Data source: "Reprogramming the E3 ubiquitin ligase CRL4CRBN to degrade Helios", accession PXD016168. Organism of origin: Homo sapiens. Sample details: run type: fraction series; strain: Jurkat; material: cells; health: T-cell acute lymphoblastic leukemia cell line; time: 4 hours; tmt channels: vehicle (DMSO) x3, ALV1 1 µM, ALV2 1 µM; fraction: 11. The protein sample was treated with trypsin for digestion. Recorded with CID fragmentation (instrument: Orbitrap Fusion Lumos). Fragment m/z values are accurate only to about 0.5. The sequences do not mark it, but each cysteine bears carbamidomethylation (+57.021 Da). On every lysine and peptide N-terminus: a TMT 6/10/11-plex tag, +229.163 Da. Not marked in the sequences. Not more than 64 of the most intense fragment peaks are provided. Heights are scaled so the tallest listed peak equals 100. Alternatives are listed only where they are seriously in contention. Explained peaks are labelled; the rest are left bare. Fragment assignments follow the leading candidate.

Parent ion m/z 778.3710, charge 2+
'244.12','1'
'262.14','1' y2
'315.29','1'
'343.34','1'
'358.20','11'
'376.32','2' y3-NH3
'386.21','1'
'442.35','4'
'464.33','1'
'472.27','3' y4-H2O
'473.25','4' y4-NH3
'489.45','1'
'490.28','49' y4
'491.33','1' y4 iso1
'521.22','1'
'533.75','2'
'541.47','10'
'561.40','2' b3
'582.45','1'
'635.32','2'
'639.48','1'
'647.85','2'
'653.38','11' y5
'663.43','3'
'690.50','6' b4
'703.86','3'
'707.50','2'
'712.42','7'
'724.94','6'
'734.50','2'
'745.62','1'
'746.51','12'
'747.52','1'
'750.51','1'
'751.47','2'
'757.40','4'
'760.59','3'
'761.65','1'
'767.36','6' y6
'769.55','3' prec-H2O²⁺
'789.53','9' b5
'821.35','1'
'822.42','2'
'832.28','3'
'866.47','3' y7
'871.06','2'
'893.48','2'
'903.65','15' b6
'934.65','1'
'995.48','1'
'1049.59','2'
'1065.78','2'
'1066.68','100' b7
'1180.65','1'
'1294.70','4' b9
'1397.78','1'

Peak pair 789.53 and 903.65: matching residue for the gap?
For a gap of 114.12, the match is asparagine (N), with residue mass 114.04.

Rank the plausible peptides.
1) SMLEVNYPMEN (99%)

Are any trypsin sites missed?
It has none.